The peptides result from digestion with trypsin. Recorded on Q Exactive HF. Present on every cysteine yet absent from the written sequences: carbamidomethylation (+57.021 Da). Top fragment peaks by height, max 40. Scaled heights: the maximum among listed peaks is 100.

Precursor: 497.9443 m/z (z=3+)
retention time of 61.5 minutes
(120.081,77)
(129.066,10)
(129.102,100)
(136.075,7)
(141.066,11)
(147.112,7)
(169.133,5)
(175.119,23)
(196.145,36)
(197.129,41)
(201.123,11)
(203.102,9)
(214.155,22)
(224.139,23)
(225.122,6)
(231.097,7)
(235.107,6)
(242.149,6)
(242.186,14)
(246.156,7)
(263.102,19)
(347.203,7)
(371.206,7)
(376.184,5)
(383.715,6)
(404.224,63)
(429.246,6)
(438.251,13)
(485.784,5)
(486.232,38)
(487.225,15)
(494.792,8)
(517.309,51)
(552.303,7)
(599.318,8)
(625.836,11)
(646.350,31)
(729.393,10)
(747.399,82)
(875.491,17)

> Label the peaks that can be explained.
175.119 y1+ +R, 246.156 y2+ +A, 347.203 y3+ +T, 404.224 y4+ +G, 517.309 y5+ +L, 646.350 y6+ +E, 747.399 y7+ +T, 875.491 y8+ +K, 438.251 y8++, 494.792 y9++ +L, 552.303 y10++ +D, 625.836 y11++ +F, 242.149 b2+ +QL, 729.393 y7-H2O+, 429.246 y8-H2O++, 485.784 y9-H2O++, 224.139 b2-H2O+, 225.122 b2-NH3+, 371.206 b3-H2O+, 486.232 b4-H2O+, 599.318 b5-H2O+, 214.155 a2+, 203.102 int. TE-CO, 231.097 int. TE, 235.107 int. FD-CO, 242.186 int. LK, 263.102 int. FD, 376.184 int. LFD, 120.081 Imm-F

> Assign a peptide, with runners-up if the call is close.
QLFDLKTELGTAR, probability 0.99

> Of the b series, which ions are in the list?
b2.

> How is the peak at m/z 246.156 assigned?
Peak m/z 246.156 -> y2+: the last 2 residues (AR), charge 1+.

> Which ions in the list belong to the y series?
y1, y2, y3, y4, y5, y6, y7, y8, y9, y10 and y11.

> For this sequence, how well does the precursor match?
Computed m/z 497.9437, giving +1.2 ppm error.